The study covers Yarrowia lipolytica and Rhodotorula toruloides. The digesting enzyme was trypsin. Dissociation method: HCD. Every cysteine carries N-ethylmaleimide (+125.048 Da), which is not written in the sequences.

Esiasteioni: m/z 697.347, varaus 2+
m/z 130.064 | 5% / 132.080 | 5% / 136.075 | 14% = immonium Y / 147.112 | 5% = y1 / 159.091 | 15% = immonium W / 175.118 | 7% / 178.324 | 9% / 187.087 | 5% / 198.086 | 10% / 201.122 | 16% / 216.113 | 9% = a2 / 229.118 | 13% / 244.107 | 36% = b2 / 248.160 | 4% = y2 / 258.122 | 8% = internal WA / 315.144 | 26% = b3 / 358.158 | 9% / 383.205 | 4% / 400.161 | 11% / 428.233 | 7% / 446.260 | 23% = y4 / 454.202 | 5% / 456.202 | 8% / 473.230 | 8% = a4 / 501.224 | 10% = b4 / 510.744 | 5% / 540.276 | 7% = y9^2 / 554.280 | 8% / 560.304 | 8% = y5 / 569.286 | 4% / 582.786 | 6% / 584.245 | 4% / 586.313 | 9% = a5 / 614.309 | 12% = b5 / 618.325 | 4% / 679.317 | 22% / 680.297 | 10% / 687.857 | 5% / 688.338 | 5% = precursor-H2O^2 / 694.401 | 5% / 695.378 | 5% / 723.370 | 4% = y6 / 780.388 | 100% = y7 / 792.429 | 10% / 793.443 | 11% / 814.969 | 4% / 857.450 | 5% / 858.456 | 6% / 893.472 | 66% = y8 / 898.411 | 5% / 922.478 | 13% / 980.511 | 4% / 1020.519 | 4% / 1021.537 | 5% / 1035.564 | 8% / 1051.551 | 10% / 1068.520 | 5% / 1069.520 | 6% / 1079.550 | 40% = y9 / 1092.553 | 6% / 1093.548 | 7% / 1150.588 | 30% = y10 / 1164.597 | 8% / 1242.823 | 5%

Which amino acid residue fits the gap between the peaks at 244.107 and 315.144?
The match is alanine (A): gap 71.037, residue mass 71.037.

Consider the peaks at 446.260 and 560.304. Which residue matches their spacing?
The separation is 114.044, consistent with asparagine (N) at residue mass 114.043.

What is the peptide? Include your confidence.
GWAWLGYNPTTK
How sure: near certain, 99%

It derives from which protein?
Superoxide dismutase (FGENESH: predicted gene_8.193, A0A0K3CIK6, Rhodotorula toruloides), residues 154 to 165; the same sequence is also encoded elsewhere (other genes: 3).

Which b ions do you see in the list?
b2, b3, b4 and b5.